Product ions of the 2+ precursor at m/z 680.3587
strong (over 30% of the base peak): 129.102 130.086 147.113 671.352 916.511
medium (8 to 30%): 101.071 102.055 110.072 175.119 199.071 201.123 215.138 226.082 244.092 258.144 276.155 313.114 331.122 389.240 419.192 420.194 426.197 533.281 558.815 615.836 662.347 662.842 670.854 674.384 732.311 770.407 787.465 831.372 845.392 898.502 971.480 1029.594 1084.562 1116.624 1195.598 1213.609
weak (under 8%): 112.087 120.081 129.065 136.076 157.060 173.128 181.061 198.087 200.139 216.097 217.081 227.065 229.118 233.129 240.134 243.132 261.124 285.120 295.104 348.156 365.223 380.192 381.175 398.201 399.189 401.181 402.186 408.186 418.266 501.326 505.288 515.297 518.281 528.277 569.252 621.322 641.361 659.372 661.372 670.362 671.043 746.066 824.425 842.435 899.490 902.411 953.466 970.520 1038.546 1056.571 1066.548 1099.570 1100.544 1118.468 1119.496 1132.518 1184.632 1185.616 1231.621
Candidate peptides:
- ENSIELRELEK, probability 99%
Molecular formula: C57H98N16O22
Monoisotopic mass: 1358.7042 Da
Explained intensity: 64%
Bond coverage: 10 of 10
Source protein: Meiosis-specific nuclear structural protein 1 (MNS1, Q8NEH6)
Peak labels: 147.113 is y1 +K, 276.155 is y2 +E, 389.240 is y3 +L, 518.281 is y4 +E, 674.384 is y5 +R, 787.465 is y6 +L, 916.511 is y7 +E, 1029.594 is y8 +I, 515.297 is y8++, 1116.624 is y9 +S, 558.815 is y9++, 615.836 is y10++ +N, 244.092 is b2 +EN, 331.122 is b3 +S, 842.435 is b7, 971.480 is b8 +E, 1084.562 is b9 +L, 1213.609 is b10 +E, 129.102 is y1-H2O, 130.086 is y1-NH3, 258.144 is y2-H2O, 898.502 is y7-H2O, 899.490 is y7-NH3, 226.082 is b2-H2O, 227.065 is b2-NH3, 313.114 is b3-H2O, 426.197 is b4-H2O, 824.425 is b7-H2O, 953.466 is b8-H2O, 1066.548 is b9-H2O, 1195.598 is b10-H2O, 102.055 is a1, 216.097 is a2, 1056.571 is a9, 1185.616 is a10, 671.352 is precursor-H2O++, 173.128 is internal SI-CO, 201.123 is internal SI, 215.138 is internal IE-CO, 243.132 is internal IE, 528.277 is internal ELRE, 112.087 is imm R-NH3

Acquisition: Sample source (organism): Homo sapiens. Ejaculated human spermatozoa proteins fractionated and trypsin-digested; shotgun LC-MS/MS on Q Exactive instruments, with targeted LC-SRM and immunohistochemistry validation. Sample conditions: material: ejaculated spermatozoa. enzyme=trypsin. Peptide fragmentation: HCD.